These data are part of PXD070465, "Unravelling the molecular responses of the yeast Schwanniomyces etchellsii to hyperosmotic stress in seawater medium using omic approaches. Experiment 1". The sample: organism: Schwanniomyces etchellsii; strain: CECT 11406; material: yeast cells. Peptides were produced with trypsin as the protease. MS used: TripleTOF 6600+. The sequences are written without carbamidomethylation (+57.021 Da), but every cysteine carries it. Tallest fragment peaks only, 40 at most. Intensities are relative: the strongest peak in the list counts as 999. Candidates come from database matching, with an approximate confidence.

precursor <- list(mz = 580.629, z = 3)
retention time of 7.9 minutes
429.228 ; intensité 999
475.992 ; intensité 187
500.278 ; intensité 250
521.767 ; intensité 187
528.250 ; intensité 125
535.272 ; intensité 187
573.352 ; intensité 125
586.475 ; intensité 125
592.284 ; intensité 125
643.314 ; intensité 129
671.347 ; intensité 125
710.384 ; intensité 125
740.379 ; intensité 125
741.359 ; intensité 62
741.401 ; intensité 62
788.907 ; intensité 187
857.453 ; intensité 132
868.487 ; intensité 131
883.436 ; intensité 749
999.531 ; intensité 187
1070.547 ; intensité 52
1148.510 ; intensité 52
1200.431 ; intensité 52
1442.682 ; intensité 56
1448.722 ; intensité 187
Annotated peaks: 857.45 y7+; 429.23 y7++; 535.27 y9++; 1448.72 y12+; 788.91 y13++; 671.35 b5+; 883.44 b7+
Best candidate: YKLEHPDPKDNVER (90%)
Calculated mass: 1738.8638 Da
Matched intensity: 54%
Cleavages seen: 4 of 13
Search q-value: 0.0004